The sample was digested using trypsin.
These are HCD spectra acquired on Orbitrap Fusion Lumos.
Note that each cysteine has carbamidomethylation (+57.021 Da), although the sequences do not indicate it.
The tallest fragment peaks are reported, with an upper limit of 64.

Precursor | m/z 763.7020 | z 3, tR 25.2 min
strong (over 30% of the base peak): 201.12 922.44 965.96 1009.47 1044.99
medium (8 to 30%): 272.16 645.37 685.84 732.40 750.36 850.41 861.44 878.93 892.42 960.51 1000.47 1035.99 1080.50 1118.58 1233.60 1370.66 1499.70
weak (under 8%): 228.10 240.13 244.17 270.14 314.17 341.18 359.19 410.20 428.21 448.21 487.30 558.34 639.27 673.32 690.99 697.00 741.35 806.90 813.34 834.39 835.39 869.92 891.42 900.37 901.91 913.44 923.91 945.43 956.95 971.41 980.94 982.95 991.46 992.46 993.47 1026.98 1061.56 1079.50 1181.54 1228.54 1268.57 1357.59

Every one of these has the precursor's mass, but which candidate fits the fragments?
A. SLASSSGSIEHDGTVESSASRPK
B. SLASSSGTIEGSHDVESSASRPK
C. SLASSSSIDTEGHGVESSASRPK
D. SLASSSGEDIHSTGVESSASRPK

A; SLASSSGSIEHDGTVESSASRPK.

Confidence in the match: 0.99
Fragment annotation: 201.12 -> b2; 244.17 -> y2; 272.16 -> b3; 341.18 -> b4-H2O; 359.19 -> b4; 428.21 -> b5-H2O; 487.30 -> y4; 558.34 -> y5; 645.37 -> y6; 673.32 -> y20+++; 685.84 -> y13++; 697.00 -> y21+++; 732.40 -> y7; 741.35 -> y14-H2O++; 750.36 -> y14++; 806.90 -> y15++; 850.41 -> y16++; 861.44 -> y8; 869.92 -> y17-H2O++; 878.93 -> y17++; 901.91 -> b19++; 913.44 -> y18-H2O++; 922.44 -> y18++; 945.43 -> b20++; 956.95 -> y19-H2O++; 960.51 -> y9; 965.96 -> y19++; 1000.47 -> y20-H2O++; 1009.47 -> y20++; 1035.99 -> y21-H2O++; 1044.99 -> y21++; 1061.56 -> y10; 1118.58 -> y11; 1228.54 -> b13; 1233.60 -> y12; 1370.66 -> y13; 1499.70 -> y14